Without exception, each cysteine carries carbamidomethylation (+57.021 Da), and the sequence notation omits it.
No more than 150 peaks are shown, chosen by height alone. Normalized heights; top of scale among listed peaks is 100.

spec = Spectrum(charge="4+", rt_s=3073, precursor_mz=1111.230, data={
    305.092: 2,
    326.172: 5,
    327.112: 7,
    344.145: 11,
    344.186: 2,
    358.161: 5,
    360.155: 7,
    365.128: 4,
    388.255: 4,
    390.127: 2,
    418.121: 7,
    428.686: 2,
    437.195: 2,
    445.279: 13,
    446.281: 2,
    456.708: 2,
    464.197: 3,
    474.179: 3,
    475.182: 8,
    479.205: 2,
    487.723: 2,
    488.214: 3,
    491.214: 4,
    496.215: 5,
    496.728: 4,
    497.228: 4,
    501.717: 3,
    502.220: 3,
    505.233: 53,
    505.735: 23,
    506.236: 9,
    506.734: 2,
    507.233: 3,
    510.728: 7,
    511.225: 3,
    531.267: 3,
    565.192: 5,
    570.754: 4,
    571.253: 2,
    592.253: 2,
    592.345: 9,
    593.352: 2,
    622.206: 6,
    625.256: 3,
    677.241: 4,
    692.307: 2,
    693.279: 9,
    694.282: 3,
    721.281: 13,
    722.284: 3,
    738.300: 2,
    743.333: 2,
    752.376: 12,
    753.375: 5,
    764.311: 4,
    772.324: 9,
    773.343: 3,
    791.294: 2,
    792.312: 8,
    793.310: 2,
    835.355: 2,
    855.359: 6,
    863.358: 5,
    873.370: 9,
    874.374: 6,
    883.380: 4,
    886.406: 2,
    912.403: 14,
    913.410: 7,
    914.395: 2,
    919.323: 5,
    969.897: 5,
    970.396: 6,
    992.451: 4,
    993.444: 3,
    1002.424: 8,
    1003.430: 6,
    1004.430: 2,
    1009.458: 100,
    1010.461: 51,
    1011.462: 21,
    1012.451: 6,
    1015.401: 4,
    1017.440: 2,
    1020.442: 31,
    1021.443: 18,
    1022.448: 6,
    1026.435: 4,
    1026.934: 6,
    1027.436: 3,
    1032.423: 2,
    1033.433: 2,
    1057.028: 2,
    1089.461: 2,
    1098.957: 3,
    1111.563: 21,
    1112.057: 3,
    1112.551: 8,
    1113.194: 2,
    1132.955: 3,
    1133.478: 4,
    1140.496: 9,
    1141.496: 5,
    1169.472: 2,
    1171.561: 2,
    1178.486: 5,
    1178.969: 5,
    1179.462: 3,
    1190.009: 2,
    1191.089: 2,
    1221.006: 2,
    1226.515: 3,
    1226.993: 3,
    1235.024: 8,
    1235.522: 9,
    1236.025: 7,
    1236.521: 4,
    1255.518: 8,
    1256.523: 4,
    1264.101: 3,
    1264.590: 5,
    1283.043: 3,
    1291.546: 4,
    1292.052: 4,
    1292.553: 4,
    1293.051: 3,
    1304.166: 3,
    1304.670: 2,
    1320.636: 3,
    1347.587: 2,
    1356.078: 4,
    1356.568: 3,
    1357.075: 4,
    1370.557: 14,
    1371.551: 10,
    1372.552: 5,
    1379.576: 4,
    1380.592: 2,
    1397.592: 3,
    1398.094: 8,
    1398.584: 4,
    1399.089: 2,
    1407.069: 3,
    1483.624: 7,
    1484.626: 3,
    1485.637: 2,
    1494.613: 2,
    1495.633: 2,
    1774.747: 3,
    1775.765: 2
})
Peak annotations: internal SGC at 305.092, internal IDD at 344.145, internal PFD at 360.155, internal CFG at 365.128, y4 at 388.255, internal PCC at 418.121, b7++ at 437.195, y5 at 445.279, y5 isotope at 446.281, y8++ at 456.708, internal CFGV at 464.197, internal PFDD at 475.182, internal FIDD at 491.214, b4 at 496.215, y9-NH3++ at 496.728, y9-NH3++ isotope at 497.228, b8-H2O++ at 501.717, b8-H2O++ isotope at 502.220, y9++ at 505.233, y9++ isotope at 505.735, y9++ 2nd isotope at 506.236, y9++ 3rd isotope at 506.734, b8++ at 510.728, b8++ isotope at 511.225, internal PCCF at 565.192, y10++ at 570.754, y10++ isotope at 571.253, y6 at 592.345, y6 isotope at 593.352, internal PCCFG at 622.206, b5 at 625.256, internal PFDDSD at 677.241, internal PCCFGV at 721.281, internal PCCFGV isotope at 722.284, y7 at 752.376, y7 isotope at 753.375, b6 at 772.324, b7-H2O at 855.359, b7 at 873.370, b7 isotope at 874.374, y8 at 912.403, y8 isotope at 913.410, b16++ at 969.897, b16++ isotope at 970.396, a8 at 992.451, b8-H2O at 1002.424, b8-H2O isotope at 1003.430, b8-H2O 2nd isotope at 1004.430, y9 at 1009.458, y9 isotope at 1010.461, y9 2nd isotope at 1011.462, b17-H2O++ at 1017.440, b8 at 1020.442, b8 isotope at 1021.443, b8 2nd isotope at 1022.448, b17++ at 1026.435, b17++ isotope at 1026.934, b17++ 2nd isotope at 1027.436, b19-H2O++ at 1089.461, y10 at 1140.496, y10 isotope at 1141.496, b20-H2O++ at 1169.472, b20++ at 1178.486, b21-NH3++ at 1226.515, b21++ at 1235.024, b21++ isotope at 1235.522, b21++ 2nd isotope at 1236.025, b21++ 3rd isotope at 1236.521, y11 at 1255.518, y11 isotope at 1256.523, b22-NH3++ at 1283.043, b22++ at 1291.546, b22++ isotope at 1292.052, b22++ 2nd isotope at 1292.553, b22++ 3rd isotope at 1293.051, b23-NH3++ at 1347.587, b23++ at 1356.078, b23++ isotope at 1356.568, b23++ 2nd isotope at 1357.075, y12 at 1370.557, y12 isotope at 1371.551, y12 2nd isotope at 1372.552, b11 at 1379.576, b24-H2O++ at 1397.592, b24-NH3++ at 1398.094, y13 at 1483.624, y13 isotope at 1484.626, y13 2nd isotope at 1485.637, b12 at 1494.613
Proposed peptide: HKDDEFTFPFDDSDNQLSGCLLETFIDDMPCCFGVAAK - firm
Modifications: only the fixed ones
Formula: C193H281N47O66S4
Calculated mass: 4440.8960 Da
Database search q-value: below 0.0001
Taxon: Echinococcus multilocularis
Neutral mass: 4440.891 Da
Residues whose order the peaks leave open: H1-D4, P9-D11, S13-Q16, S18-C20, T24-F25, V35-K38

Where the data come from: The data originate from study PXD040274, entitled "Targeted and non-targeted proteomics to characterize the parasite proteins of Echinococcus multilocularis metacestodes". Origin (species): Echinococcus multilocularis. Sample conditions: material: metacestode vesicle tissue; method: nanoLC C18, Q Exactive, data-dependent label-free. The proteins underwent trypsin digestion. Fragmentation: HCD.